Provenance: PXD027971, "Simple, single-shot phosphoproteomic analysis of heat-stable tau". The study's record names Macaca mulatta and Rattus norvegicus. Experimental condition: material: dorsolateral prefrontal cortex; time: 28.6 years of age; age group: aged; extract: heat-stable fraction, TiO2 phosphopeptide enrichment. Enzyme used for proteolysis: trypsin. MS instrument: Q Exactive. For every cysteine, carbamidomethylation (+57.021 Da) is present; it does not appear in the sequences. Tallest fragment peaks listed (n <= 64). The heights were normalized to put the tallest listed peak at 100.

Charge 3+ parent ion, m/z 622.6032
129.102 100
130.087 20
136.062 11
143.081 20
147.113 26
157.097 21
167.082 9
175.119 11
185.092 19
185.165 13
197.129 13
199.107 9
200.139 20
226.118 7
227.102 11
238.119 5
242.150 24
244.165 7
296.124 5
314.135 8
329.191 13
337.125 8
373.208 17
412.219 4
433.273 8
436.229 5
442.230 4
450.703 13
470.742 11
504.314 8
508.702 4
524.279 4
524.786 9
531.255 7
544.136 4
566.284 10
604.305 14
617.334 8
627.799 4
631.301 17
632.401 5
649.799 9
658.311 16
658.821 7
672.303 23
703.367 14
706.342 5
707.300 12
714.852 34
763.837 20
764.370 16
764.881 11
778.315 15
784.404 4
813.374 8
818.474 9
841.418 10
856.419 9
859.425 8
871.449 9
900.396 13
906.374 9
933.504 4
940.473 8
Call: AAVLS[+79.9663]DS[+79.9663]EDGEKASAKK (prob. 0.99)
Modified residues: phosphorylation on S5 and phosphorylation on S7
Chemical formula: C70H122N20O35P2
Error: +1.1 ppm
Explained intensity: 33%
Cleavages seen: 7 of 16
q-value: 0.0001
From protein: Protein IWS1 homolog (IWS1, G7NB48)
Location: 394-410
Organism: Macaca mulatta
Neutral mass: 1864.788 Da
Order taken from the database: L4-E8, G10-K12, S14-K16
Fragment matches:
y1-H2O	129.102
y1-NH3	130.087
b2	143.081
y1	147.113
b3	242.150
y4	433.273
y5	504.314
y11-H3PO4++	566.284
y13-H3PO4++	707.300
y14-H3PO4++	763.837
y15-H3PO4++	813.374
y8	818.474
y9	933.504